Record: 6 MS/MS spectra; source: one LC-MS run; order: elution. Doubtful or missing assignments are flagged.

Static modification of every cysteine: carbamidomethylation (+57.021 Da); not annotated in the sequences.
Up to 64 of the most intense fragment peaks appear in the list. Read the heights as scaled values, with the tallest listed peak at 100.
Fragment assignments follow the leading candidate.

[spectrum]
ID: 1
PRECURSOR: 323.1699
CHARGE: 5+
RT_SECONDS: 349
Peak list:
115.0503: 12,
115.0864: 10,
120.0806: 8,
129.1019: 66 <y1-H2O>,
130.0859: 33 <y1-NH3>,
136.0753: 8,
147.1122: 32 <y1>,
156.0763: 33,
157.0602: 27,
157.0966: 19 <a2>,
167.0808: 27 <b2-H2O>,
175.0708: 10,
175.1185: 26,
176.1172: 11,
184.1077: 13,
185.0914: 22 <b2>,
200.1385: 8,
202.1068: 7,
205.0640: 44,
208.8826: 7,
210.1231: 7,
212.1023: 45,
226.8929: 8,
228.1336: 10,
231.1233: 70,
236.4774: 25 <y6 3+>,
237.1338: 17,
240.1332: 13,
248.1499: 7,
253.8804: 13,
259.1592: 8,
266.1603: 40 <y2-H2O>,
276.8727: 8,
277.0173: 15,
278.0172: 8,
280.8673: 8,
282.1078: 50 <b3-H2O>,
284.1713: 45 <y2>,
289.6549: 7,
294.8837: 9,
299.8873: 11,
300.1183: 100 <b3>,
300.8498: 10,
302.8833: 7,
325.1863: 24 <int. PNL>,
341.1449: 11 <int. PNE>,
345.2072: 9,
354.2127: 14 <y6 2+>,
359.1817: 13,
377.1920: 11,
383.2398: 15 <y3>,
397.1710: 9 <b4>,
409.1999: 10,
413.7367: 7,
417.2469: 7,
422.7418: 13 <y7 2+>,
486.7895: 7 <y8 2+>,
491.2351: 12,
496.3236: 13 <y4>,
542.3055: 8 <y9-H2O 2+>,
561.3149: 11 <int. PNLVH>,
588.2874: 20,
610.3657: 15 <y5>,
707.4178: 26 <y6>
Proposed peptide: PSDPNEKHPNLVHK, probability 99%
Elemental formula: C70H110N22O22 | Precursor error: -2.1 ppm | Cleavages seen: 11 of 13 | Specificity: one end was not made by the enzyme

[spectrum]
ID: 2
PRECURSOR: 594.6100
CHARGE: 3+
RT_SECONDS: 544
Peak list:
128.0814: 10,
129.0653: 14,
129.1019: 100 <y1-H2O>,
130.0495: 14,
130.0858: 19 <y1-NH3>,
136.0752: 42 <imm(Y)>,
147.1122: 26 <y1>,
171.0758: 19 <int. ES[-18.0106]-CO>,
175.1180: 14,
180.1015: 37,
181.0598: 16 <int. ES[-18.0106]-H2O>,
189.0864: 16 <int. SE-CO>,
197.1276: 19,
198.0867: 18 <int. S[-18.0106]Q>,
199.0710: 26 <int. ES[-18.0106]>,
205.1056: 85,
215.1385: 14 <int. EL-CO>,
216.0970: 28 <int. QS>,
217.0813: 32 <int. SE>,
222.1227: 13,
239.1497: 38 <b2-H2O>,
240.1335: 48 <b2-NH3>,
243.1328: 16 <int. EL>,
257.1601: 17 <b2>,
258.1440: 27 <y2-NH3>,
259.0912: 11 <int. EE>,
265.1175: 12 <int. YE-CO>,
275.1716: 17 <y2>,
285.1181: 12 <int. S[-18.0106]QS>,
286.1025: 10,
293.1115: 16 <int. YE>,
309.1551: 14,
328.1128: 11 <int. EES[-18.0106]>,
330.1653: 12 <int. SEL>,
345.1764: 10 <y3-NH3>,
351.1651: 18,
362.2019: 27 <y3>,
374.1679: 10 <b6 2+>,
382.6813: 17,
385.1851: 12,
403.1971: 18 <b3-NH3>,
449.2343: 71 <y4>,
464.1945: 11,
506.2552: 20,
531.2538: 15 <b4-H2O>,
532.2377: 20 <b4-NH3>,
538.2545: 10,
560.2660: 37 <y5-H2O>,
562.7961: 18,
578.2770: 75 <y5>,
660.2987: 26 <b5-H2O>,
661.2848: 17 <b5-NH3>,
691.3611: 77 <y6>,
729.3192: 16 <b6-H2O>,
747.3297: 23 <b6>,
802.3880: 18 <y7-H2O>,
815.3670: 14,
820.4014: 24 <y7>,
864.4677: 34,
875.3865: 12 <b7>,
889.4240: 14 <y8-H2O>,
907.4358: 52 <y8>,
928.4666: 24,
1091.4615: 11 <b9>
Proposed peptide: QKYEES[-18.0106]QSELESSQK, probability 70%; alternatively QKYEE[-18.0106]SQSELESSQK, probability 15%; alternatively something unlisted, probability 15%

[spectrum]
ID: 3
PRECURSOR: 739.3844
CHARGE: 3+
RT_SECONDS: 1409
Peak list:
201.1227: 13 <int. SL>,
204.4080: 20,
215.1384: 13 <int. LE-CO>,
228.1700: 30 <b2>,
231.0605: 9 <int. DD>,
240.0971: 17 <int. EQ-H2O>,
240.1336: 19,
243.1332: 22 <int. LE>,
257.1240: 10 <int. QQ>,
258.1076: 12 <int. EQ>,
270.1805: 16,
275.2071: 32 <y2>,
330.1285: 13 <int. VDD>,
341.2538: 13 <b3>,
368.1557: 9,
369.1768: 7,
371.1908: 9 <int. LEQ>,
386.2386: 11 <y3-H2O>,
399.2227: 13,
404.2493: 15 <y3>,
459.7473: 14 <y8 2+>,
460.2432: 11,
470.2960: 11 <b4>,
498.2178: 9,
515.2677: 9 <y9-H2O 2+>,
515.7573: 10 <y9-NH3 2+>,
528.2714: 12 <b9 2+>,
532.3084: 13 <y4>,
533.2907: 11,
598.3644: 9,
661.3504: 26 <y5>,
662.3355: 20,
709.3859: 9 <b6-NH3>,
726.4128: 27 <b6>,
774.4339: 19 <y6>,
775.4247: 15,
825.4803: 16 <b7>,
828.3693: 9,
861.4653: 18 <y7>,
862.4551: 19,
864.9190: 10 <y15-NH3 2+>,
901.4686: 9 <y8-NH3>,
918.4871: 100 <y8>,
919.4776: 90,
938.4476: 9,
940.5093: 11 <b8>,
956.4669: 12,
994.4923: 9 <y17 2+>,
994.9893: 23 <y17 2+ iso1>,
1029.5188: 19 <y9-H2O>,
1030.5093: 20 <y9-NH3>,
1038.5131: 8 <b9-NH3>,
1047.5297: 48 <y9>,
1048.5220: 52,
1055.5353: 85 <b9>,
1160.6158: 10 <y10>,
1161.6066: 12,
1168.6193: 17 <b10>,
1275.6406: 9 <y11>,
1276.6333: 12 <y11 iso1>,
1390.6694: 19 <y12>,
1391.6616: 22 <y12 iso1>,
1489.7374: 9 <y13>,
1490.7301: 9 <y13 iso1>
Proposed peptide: VKLEQQVDDLEGSLEQEKK picked at isotope +1, probability 90%
Elemental formula: C94H159N25O36 | Cleavages seen: 15 of 18

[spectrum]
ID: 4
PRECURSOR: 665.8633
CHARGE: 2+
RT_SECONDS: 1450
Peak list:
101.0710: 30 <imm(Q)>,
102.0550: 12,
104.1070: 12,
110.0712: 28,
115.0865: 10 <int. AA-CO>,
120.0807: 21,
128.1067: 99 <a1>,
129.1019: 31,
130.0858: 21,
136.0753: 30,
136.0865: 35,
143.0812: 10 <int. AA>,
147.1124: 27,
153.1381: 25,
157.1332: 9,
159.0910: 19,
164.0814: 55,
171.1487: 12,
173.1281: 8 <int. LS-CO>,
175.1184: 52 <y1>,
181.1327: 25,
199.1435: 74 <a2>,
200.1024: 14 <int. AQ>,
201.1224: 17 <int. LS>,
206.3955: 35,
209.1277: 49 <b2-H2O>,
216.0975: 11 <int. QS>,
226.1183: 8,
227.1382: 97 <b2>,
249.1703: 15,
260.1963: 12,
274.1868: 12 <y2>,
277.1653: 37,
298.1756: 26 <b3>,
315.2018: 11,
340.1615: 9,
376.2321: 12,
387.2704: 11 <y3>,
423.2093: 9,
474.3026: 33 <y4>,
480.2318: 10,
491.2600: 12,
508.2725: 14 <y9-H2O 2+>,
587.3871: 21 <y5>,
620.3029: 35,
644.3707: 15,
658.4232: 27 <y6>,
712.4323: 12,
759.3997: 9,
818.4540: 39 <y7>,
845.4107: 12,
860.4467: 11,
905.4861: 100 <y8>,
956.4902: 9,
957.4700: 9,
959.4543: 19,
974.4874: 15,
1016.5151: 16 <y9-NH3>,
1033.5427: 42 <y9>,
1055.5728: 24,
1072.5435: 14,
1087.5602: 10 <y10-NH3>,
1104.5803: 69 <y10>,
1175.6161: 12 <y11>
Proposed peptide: [+42.0106]-LAAQSCALSLVR, probability 85%; alternatively something unlisted, probability 15%
Elemental formula: C56H99N17O18S | Precursor error: +3.4 ppm | Cleavages seen: 11 of 11

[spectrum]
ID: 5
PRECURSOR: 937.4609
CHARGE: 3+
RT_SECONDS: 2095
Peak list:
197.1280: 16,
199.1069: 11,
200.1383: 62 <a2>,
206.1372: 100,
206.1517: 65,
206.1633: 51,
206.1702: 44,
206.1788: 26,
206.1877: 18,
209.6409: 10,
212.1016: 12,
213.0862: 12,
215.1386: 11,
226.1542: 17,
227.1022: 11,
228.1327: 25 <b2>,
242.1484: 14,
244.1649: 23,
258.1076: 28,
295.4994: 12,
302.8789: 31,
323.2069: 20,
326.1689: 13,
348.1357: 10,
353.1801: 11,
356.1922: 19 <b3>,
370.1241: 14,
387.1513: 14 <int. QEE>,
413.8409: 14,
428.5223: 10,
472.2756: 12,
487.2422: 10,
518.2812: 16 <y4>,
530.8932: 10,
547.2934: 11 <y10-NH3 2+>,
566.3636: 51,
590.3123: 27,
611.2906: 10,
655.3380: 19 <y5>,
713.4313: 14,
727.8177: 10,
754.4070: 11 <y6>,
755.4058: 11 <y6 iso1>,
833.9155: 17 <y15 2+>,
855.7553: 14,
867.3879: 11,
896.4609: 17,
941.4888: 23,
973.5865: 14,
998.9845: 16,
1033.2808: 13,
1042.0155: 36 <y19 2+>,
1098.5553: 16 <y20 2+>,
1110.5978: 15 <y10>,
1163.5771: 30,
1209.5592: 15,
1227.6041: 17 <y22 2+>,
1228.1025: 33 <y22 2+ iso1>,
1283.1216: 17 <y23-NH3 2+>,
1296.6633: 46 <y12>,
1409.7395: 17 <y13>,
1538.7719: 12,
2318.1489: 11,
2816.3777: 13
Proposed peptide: NLQEEISDLTEQLGEGGKNVHELEK picked at isotope +1, probability 60%; alternatively NLQEEISDLTEQ[+0.9840]LGEGGKNVHELEK, probability 15%; alternatively something unlisted, probability 25%

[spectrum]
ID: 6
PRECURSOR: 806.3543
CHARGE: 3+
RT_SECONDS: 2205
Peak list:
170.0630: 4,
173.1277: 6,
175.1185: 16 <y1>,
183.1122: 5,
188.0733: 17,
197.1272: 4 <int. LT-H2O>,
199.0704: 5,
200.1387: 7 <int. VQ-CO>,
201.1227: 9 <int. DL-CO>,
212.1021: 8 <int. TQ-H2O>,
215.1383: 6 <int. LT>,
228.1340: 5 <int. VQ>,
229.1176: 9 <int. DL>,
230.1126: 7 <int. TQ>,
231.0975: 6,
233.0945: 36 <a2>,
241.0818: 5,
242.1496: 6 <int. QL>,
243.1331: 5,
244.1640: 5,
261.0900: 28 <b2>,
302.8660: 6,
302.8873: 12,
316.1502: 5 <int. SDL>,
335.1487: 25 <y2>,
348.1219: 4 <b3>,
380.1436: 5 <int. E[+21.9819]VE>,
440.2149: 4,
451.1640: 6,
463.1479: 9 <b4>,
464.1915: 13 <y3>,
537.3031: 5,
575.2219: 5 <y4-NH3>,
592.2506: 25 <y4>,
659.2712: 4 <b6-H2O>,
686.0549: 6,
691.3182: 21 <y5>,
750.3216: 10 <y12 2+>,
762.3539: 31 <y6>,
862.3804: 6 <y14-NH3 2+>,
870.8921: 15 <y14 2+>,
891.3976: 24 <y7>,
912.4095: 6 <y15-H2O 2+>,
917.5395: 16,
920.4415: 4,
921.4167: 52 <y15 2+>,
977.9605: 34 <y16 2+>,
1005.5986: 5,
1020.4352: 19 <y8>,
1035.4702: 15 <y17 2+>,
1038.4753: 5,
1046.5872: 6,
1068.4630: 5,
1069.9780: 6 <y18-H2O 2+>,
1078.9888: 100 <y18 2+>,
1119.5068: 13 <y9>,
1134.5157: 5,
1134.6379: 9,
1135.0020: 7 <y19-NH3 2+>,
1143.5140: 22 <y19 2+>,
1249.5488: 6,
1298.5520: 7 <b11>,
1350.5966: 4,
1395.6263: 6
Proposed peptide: MESDLTQLQTEVEEAVQECR, carrying a sodium ion in place of a proton (+21.982 Da) at an undetermined site, probability 90%

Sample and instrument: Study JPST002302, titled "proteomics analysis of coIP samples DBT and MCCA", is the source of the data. Sample: Mus musculus. Recorded for this sample: treatment: anti-MCCA antibody pull-down. Cleaved with trypsin. The peptide ions were fragmented by HCD; the mass spectrometer was Q Exactive.